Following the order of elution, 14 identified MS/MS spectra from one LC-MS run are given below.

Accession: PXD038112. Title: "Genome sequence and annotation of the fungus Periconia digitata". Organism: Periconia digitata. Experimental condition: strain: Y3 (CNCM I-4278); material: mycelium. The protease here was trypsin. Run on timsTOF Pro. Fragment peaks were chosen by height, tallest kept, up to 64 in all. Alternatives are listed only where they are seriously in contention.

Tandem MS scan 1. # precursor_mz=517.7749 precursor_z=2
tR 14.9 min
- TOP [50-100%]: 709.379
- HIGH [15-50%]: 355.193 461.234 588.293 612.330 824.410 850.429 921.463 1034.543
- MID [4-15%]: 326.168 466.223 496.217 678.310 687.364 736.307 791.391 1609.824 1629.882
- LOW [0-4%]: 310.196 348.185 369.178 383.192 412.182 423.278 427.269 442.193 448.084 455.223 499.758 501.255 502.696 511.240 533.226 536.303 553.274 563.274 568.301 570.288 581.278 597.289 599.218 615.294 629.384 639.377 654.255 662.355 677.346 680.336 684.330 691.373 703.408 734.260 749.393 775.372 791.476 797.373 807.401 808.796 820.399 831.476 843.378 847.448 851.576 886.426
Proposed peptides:
#1 LPDPPAAEPK (99%)
Matched intensity: 63%
Source protein: Macro domain-containing protein (PDIGIT_LOCUS190, A0A9W4U0H0)
Taxon: Periconia digitata
Identified fragments:
326.168,b3
355.193,y7^2+
461.234,y9^2+
466.223,int PPAAE
563.274,int PPAAEP
612.330,y6
662.355,b7
691.373,y7-H2O
709.379,y7
791.391,b8
824.410,y8
921.463,y9
1034.543,parent

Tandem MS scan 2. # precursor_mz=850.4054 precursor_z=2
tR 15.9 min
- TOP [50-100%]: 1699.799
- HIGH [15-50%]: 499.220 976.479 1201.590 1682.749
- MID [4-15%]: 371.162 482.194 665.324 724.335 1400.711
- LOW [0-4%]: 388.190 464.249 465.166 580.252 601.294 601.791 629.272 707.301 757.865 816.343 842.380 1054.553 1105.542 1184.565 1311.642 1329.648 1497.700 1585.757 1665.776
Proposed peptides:
#1 NANAQPQPENTAAAFR (90%)
Matched intensity: 84%
Source protein: RING-type domain-containing protein (PDIGIT_LOCUS3517, A0A9W4U6S7)
Taxon: Periconia digitata
Identified fragments:
371.162,b4
464.249,y4
482.194,b5-NH3
499.220,b5
601.294,y11^2+
665.324,y12^2+
707.301,b7-NH3
724.335,b7
757.865,y14^2+
976.479,y9
1184.565,y11-NH3
1201.590,y11
1311.642,y12-H2O
1329.648,y12
1497.700,y14-NH3
1585.757,y15
1699.799,parent

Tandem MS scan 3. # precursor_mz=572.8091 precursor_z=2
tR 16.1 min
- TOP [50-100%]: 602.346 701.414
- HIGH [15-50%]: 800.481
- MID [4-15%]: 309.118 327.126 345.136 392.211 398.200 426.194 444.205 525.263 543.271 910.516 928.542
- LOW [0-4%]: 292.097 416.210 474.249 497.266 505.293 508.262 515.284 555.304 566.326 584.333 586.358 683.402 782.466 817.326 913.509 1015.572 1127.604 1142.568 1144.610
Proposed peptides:
#1 ESQVVPIGTSK (99%)
Matched intensity: 89%
Source protein: FAD/NAD(P)-binding domain-containing protein (PDIGIT_LOCUS12401, A0A9W4UP32)
Taxon: Periconia digitata
Identified fragments:
327.126,b3-H2O
345.136,b3
392.211,y4
416.210,a4
426.194,b4-H2O
444.205,b4
505.293,y5
525.263,b5-H2O
543.271,b5
584.333,y6-H2O
602.346,y6
683.402,y7-H2O
701.414,y7
782.466,y8-H2O
800.481,y8
928.542,y9
1015.572,y10
1144.610,parent

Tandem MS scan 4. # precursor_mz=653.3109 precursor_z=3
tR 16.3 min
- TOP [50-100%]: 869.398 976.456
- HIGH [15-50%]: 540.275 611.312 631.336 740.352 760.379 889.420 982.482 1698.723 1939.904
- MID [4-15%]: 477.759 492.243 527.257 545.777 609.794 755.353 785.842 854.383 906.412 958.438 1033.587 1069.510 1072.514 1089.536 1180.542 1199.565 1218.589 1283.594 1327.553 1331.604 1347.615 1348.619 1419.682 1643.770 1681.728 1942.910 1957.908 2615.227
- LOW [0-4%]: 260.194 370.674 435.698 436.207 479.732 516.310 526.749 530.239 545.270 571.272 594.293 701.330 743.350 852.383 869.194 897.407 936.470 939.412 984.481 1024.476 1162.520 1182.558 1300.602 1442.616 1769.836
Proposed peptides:
#1 KDAPQAEELSEEDQQLK (99%)
Matched intensity: 72%
Source protein: 26S proteasome regulatory subunit RPN1 (PDIGIT_LOCUS15498, A0A9W4USK7)
Taxon: Periconia digitata
Identified fragments:
260.194,y2
436.207,y7-H2O^2+
516.310,y4
526.749,b10-NH3^2+
540.275,b5
545.270,y9^2+
594.293,b6-NH3
609.794,y10^2+
611.312,b6
631.336,y5
740.352,b7
743.350,y6-NH3
760.379,y6
785.842,b14^2+
869.398,b8
889.420,y7
897.407,b16-H2O^2+
906.412,b16^2+
958.438,y8-H2O
976.456,y8
982.482,b9
1069.510,b10
1072.514,y9-NH3
1089.536,y9
1180.542,b11-H2O
1218.589,y10
1347.615,y11
1348.619,y11 isotope
1442.616,b13
1643.770,y14
1681.728,b15-NH3
1698.723,b15

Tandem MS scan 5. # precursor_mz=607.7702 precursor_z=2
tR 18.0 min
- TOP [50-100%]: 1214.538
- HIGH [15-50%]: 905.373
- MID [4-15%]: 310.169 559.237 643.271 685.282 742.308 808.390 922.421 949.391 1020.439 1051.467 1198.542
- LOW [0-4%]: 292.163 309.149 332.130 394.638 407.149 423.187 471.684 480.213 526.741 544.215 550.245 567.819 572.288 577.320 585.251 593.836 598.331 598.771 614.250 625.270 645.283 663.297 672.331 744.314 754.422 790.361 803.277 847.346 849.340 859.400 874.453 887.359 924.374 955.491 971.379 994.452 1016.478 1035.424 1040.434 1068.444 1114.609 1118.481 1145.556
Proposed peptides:
#1 YGADHVFDYK (99%)
Matched intensity: 66%
Source protein: Enoyl reductase (ER) domain-containing protein (PDIGIT_LOCUS656, A0A9W4XDE3)
Taxon: Periconia digitata
Identified fragments:
292.163,y2-H2O
310.169,y2
407.149,b4
544.215,b5
598.771,parent-H2O^2+
625.270,b6-H2O
643.271,b6
790.361,b7
808.390,y6
887.359,b8-H2O
905.373,b8
994.452,y8
1040.434,a9
1051.467,y9
1068.444,b9
1214.538,parent

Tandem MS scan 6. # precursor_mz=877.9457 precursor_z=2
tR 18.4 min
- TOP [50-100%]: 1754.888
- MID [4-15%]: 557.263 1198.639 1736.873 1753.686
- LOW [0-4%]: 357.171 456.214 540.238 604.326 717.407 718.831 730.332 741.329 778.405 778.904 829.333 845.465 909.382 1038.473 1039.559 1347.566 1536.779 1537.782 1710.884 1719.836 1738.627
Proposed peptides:
#1 AQQQTPQQQLSQIEK (90%)
Matched intensity: 80%
Source protein: Actin interacting protein 3 C-terminal domain-containing protein (PDIGIT_LOCUS11402, A0A9W4UM81)
Taxon: Periconia digitata
Identified fragments:
456.214,b4
540.238,b5-NH3
557.263,b5
604.326,y5
717.407,y6
778.405,y13^2+
845.465,y7
1198.639,y10
1537.782,y13-H2O
1754.888,parent

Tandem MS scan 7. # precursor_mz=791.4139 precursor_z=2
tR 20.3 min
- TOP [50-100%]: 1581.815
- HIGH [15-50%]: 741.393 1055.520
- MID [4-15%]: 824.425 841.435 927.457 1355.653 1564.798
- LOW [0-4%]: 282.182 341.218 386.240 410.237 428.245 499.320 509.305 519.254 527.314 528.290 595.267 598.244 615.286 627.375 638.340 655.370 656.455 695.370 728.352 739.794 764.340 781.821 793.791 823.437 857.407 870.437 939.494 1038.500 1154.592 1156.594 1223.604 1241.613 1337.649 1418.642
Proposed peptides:
#1 LLNSVQGEPGGGNALR (99%)
Matched intensity: 82%
Source protein: Oxysterol-binding protein (PDIGIT_LOCUS7791, A0A9W4UF04)
Taxon: Periconia digitata
Identified fragments:
341.218,b3
410.237,b4-H2O
428.245,b4
499.320,a5
509.305,b5-H2O
519.254,y11-H2O^2+
527.314,b5
627.375,a6
638.340,b6-NH3
655.370,b6
695.370,b7-NH3
741.393,y8
841.435,b8
870.437,y9
927.457,y10
1038.500,y11-NH3
1055.520,y11
1154.592,y12
1223.604,b13
1241.613,y13
1337.649,y14-H2O
1355.653,y14
1581.815,parent

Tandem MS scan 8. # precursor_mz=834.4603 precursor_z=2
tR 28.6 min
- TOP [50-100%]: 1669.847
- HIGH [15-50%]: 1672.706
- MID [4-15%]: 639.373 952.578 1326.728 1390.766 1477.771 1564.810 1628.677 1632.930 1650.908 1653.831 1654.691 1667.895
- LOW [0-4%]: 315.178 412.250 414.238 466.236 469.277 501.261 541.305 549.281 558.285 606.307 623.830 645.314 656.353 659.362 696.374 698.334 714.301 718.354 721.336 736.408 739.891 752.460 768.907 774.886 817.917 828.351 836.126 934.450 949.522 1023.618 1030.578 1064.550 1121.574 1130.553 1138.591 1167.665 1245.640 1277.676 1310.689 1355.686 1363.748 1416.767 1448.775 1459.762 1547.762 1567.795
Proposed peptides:
#1 TQIASGSATVLGIGPAPK (90%)
Matched intensity: 10%
Source protein: peptidyl-tRNA hydrolase (PDIGIT_LOCUS1230, A0A9W4XK92)
Taxon: Periconia digitata
Identified fragments:
412.250,y4
414.238,b4
469.277,y5
501.261,b5
558.285,b6
639.373,y7
645.314,b7
698.334,b8-H2O
752.460,y8
952.578,y10
1023.618,y11
1167.665,y13

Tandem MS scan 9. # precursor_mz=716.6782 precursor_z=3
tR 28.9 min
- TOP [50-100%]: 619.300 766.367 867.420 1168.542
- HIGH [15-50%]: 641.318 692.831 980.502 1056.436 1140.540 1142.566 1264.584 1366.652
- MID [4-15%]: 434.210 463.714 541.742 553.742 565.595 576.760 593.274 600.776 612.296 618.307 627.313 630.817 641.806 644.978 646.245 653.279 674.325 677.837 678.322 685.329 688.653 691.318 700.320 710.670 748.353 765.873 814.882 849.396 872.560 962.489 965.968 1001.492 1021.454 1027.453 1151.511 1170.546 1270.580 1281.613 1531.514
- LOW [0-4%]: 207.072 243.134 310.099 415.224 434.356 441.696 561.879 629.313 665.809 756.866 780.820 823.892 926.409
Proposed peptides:
#1 FAQQHQGEELLTFDETVR (90%)
Matched intensity: 57%
Source protein: Phosphatidylserine decarboxylase proenzyme 2 (PSD2, A0A9W4XWJ3)
Taxon: Periconia digitata
Identified fragments:
243.134,int EL
434.210,y7^2+
463.714,b8^2+
612.296,b5
619.300,y5
641.318,b11^2+
710.670,parent-H2O^3+
748.353,y6-H2O
756.866,b13-NH3^2+
766.367,y6
849.396,y7-H2O
867.420,y7
926.409,b8
962.489,y8-H2O
980.502,y8
1140.540,a10
1151.511,b10-NH3
1168.542,b10
1264.584,b11-NH3
1281.613,b11

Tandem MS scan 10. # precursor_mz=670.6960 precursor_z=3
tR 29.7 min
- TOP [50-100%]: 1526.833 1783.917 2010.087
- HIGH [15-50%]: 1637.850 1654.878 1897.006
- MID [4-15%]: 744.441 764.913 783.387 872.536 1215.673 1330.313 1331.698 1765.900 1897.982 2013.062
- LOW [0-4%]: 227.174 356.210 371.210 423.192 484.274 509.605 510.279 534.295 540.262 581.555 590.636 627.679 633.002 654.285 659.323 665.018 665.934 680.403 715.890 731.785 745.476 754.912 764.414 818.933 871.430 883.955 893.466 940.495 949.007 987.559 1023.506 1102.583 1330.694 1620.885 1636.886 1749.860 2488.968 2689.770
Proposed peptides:
#1 IIEQPVDIDDKPLYPVR (99%)
Matched intensity: 84%
Source protein: Beta-hexosaminidase (PDIGIT_LOCUS11909, A0A9W4UMM9)
Taxon: Periconia digitata
Identified fragments:
227.174,b2
484.274,b4
534.295,y4
540.262,int PVDID
633.002,y16^3+
665.018,parent-NH3^3+
680.403,b6
744.441,y6
754.912,y13-H2O^2+
818.933,y14-H2O^2+
872.536,y7
883.955,y15-NH3^2+
940.495,y16-NH3^2+
949.007,y16^2+
987.559,y8
1102.583,y9
1215.673,y10
1330.694,y11
1331.698,y11 isotope
1526.833,y13
1636.886,y14-H2O
1637.850,y14-NH3
1654.878,y14
1765.900,y15-H2O
1783.917,y15
1897.006,y16
2010.087,parent

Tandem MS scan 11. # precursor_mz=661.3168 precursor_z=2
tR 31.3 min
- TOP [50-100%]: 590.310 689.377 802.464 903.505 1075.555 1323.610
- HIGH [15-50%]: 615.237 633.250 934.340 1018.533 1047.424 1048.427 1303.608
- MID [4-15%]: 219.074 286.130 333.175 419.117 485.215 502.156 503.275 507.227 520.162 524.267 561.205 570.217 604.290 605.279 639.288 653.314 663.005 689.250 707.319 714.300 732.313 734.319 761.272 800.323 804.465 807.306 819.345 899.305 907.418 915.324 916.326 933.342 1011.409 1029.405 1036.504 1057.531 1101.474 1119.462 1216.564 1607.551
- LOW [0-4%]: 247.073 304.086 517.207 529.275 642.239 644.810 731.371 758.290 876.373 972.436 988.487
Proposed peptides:
#1 DMGDTIVSGIEGK (99%)
Matched intensity: 60%
Source protein: Aromatic compound dioxygenase (PDIGIT_LOCUS6111, A0A9W4UBW2)
Taxon: Periconia digitata
Identified fragments:
219.074,a2
247.073,b2
333.175,y3
419.117,b4
502.156,b5-H2O
503.275,y5
520.162,b5
529.275,y11-H2O^2+
590.310,y6
615.237,b6-H2O
633.250,b6
689.377,y7
714.300,b7-H2O
732.313,b7
802.464,y8
819.345,b8
876.373,b9
903.505,y9
1018.533,y10
1057.531,y11-H2O
1075.555,y11

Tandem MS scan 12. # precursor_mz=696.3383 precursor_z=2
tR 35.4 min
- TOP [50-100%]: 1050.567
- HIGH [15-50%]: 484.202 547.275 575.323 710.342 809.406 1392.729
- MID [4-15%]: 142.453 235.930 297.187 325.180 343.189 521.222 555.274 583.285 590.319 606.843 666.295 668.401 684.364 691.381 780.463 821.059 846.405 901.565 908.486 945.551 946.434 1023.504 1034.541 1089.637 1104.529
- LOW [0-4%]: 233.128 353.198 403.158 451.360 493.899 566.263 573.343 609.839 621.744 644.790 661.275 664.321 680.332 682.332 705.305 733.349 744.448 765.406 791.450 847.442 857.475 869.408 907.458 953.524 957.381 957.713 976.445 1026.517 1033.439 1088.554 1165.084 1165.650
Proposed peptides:
#1 (pyro)-QSGLDVVYSEVGR (90%)
Matched intensity: 21%
Source protein: RRM domain-containing protein (PDIGIT_LOCUS13153, A0A9W4URW9)
Taxon: Periconia digitata
Identified fragments:
484.202,b5
547.275,y5
664.321,b7-H2O
682.332,b7
710.342,y6
809.406,y7
908.486,y8
1023.504,y9

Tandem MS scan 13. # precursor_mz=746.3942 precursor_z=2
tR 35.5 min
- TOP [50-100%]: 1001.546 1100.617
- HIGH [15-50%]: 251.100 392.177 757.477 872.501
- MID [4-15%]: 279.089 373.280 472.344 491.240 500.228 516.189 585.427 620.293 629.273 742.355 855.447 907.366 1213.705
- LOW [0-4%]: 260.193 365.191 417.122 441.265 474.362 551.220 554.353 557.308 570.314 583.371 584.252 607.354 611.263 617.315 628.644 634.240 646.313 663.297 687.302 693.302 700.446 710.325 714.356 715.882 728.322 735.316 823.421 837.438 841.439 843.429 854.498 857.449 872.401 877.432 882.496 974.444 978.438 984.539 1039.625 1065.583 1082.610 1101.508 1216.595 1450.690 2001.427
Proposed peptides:
#1 DYIVEDGDIVLIK (99%)
Matched intensity: 76%
Source protein: Obg-like ATPase 1 (PDIGIT_LOCUS957, A0A9W4U200)
Taxon: Periconia digitata
Identified fragments:
251.100,a2
260.193,y2
373.280,y3
392.177,b3
417.122,int EDGD
441.265,int DIVL
472.344,y4
491.240,b4
585.427,y5
607.354,y11^2+
620.293,b5
700.446,y6
735.316,b6
757.477,y7
854.498,y8-H2O
872.501,y8
907.366,b8
984.539,y9-NH3
1001.546,y9
1082.610,y10-H2O
1100.617,y10
1101.508,b10-H2O
1213.705,y11

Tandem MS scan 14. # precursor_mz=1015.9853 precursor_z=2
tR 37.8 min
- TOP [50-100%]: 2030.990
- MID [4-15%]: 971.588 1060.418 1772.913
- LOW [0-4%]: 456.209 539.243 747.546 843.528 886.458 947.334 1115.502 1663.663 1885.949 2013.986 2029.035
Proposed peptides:
#1 SGDPVTC(cam)DDIGAGGALTALLK (90%)
Matched intensity: 87%
Source protein: C-1-tetrahydrofolate synthase, cytoplasmic (PDIGIT_LOCUS15398, A0A9W4UXH0)
Taxon: Periconia digitata
Identified fragments:
456.209,b5
539.243,b6-H2O
843.528,y9
886.458,y18^2+
947.334,b9
971.588,y11
1060.418,b10
2030.990,parent